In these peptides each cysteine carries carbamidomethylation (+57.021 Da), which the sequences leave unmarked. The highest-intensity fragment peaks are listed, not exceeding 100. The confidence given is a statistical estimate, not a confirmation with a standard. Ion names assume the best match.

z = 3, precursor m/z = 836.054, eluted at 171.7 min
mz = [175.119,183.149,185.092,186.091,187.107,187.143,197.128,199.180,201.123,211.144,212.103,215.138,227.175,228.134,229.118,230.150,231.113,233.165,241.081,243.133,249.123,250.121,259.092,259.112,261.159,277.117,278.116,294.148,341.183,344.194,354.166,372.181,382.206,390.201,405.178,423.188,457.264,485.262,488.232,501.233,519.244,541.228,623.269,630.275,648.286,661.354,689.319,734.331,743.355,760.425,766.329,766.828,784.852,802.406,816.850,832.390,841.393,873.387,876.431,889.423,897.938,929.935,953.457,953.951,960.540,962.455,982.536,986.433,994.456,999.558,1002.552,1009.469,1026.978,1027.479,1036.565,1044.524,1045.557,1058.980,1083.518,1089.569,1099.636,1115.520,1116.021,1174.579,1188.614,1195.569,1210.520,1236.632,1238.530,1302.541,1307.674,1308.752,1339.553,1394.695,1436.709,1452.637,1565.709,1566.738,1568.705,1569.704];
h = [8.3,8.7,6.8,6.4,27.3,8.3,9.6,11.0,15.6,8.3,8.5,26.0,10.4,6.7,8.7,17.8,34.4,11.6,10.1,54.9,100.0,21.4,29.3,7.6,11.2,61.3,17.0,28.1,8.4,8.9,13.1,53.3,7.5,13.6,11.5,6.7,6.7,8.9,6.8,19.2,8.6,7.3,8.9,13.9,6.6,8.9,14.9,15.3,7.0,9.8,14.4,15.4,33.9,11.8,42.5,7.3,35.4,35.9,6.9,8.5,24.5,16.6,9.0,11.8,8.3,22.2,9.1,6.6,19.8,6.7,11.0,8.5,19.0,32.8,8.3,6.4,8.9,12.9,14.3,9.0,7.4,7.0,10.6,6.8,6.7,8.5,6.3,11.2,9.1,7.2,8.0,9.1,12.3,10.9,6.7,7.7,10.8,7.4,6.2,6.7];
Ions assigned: {"y2-64": 230.150, "a2": 249.123, "b2": 277.117, "y2": 294.148, "b3": 390.201, "y3-18": 405.178, "y3": 423.188, "internal ELLT": 457.264, "internal LEEL": 485.262, "y4-64": 488.232, "b4-18": 501.233, "b4": 519.244, "y5": 623.269, "b5-18": 630.275, "b5": 648.286, "y12-64(2+)": 734.331, "b6-18": 743.355, "y12(2+)": 766.329, "y12(2+) M+1": 766.828, "y13-64(2+)": 784.852, "y13(2+)": 816.850, "y14-64(2+)": 841.393, "y14(2+)": 873.387, "y15-64(2+)": 897.938, "y15(2+)": 929.935, "y16-64(2+)": 962.455, "y16(2+)": 994.456, "y8-18": 1009.469, "y17-64(2+)": 1026.978, "y8": 1027.479, "y17(2+)": 1058.980, "y18-64(2+)": 1083.518, "y18(2+)": 1115.520, "y18(2+) M+1": 1116.021, "y10": 1302.541, "y13-64": 1568.705, "y13-64 M+1": 1569.704}
Potential peptides:
#1 EFLEELLTTQCDRFTAEEM[+15.9949]K [99%]
Modifications: oxidation on M19 | Monoisotopic mass: 2505.1403 Da | Share of listed intensity explained: 49% | Measured neutral mass: 2505.140 Da

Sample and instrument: The sample was prepared from Danio rerio. Recorded for this sample: material: whole brain homogenate. Digestion: trypsin. Tandem mass spectra were obtained on Q Exactive.